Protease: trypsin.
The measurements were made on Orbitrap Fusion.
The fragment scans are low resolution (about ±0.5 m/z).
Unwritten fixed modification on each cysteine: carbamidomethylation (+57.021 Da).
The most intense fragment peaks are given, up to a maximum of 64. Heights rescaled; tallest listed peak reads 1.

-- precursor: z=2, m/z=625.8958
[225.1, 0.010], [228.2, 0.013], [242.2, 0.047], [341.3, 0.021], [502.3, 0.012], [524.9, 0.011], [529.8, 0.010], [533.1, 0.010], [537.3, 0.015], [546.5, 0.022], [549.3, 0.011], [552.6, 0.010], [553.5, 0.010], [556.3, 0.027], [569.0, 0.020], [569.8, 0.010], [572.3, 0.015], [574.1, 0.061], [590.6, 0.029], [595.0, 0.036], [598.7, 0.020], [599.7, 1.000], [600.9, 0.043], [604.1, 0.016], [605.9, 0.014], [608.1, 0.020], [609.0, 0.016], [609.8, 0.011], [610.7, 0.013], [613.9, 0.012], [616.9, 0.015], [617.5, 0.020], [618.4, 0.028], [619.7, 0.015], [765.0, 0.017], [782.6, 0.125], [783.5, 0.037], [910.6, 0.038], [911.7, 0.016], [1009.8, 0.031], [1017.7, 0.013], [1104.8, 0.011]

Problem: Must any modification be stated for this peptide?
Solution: Modifications to report: none.

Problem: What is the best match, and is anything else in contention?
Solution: LQVKPLPQLSK
ID confidence: almost certain

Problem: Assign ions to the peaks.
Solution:
y7	782.6
y8	910.6
y9	1009.8
b2	242.2
b3	341.3
b9	1017.7
y7 isotope	783.5
y8 isotope	911.7

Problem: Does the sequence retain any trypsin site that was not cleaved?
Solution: Zero.

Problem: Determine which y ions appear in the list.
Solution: y7, y8 and y9.

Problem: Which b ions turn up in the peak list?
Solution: b2, b3 and b9.

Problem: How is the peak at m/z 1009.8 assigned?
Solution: m/z 1009.8 is due to y9, that is, the last 9 residues (VKPLPQLSK), charge 1+.